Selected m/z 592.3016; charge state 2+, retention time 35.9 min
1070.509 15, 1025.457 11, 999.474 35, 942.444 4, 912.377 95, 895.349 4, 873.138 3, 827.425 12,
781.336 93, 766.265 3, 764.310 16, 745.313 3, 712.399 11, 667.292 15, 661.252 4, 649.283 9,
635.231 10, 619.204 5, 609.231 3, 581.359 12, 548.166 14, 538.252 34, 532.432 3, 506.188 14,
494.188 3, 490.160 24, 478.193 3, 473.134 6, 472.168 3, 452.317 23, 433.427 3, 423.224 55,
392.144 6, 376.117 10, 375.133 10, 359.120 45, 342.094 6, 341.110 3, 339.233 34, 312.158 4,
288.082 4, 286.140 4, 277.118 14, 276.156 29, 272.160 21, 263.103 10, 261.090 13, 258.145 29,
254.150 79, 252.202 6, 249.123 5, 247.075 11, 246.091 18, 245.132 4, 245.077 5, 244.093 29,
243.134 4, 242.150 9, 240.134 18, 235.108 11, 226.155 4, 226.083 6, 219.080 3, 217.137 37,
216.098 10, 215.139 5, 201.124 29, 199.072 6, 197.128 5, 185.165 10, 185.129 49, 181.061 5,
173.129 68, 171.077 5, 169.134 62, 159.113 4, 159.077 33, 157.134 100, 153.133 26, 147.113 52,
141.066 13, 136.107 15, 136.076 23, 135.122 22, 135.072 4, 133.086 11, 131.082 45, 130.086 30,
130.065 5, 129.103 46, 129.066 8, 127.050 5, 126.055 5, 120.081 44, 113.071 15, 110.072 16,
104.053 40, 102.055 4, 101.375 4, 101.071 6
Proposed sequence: LAGDDMEISVK[Label:13C(6)]
Match probability: 0.99
Calculated monoisotopic mass: 1182.5898 Da | Precursor error: -0.9 ppm | Share of listed intensity explained: 27% | Cleavages seen: 10 of 10 | From protein: Calpain-1 catalytic subunit (Capn1, O35350) | Position in protein: 553-563 | Observed mass: 1182.589 Da | Stretches of unproven order: none
Peak assignments:
102.06: Imm-E
104.05: Imm-M
135.12: y(1)-H2O+
136.11: y(1)-NH3+
153.13: y(1)+
157.13: a(2)+
185.13: b(2)+
242.15: b(3)+
244.09: AGD internal
252.20: y(2)+
288.08: GDD internal
339.23: y(3)+
359.12: AGDD internal
376.12: DME internal
452.32: y(4)+
581.36: y(5)+
712.40: y(6)+
827.43: y(7)+
942.44: y(8)+
999.47: y(9)+
1070.51: y(10)+

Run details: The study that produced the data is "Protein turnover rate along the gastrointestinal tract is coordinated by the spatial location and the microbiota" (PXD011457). The sample comes from Mus musculus. Sample conditions: treatment: germ-free. Enzymatic digestion was performed using trypsin. Method used for fragmentation: HCD.